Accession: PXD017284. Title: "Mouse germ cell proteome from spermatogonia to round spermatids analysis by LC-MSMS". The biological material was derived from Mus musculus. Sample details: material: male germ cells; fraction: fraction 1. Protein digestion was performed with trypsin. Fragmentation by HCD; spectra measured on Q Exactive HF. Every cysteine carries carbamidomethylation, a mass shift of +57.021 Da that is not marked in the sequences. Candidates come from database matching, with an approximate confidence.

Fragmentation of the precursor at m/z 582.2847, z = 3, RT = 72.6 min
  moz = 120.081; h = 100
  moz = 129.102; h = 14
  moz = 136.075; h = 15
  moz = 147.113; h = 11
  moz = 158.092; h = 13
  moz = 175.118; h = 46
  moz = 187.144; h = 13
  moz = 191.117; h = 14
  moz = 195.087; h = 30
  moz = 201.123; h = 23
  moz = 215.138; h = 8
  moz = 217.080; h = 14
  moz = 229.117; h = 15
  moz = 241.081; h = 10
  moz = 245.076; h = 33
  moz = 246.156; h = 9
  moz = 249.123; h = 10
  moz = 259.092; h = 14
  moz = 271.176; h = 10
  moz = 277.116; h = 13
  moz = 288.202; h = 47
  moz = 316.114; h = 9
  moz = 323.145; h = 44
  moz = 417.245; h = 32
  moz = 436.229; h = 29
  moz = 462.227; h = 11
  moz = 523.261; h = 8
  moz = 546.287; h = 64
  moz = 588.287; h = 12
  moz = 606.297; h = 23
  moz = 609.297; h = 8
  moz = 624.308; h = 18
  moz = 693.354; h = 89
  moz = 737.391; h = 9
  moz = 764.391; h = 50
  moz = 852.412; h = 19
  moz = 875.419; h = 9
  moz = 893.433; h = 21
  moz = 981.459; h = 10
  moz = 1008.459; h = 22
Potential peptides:
#1 GHQLSTLDEAFEELR: 99%
Modifications: none | Calculated monoisotopic mass: 1743.8428 Da | Share of listed intensity explained: 90% | Bonds covered: 13 of 14 | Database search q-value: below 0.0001 | From protein: Tripartite motif-containing protein 44 (Trim44, Q9QXA7) | Taxon: Mus musculus | Order not fixed by the main ion series: G1-H2
Marked peaks: immonium F = 120.081, y1-17 = 158.092, y1 = 175.118, internal TL-28 = 187.144, b2 = 195.087, internal LS = 201.123, internal TL = 215.138, internal DE-28 = 217.080, internal LD = 229.117, internal EE-18 = 241.081, internal DE = 245.076, internal FE-28 = 249.123, internal EE = 259.092, y2-17 = 271.176, internal FE = 277.116, y2 = 288.202, internal DEA = 316.114, b3 = 323.145, y3 = 417.245, b4 = 436.229, b5 = 523.261, y4 = 546.287, b6-18 = 606.297, b6 = 624.308, y5 = 693.354, b7 = 737.391, y6 = 764.391, b8 = 852.412, y7-18 = 875.419, y7 = 893.433, b9 = 981.459, y8 = 1008.459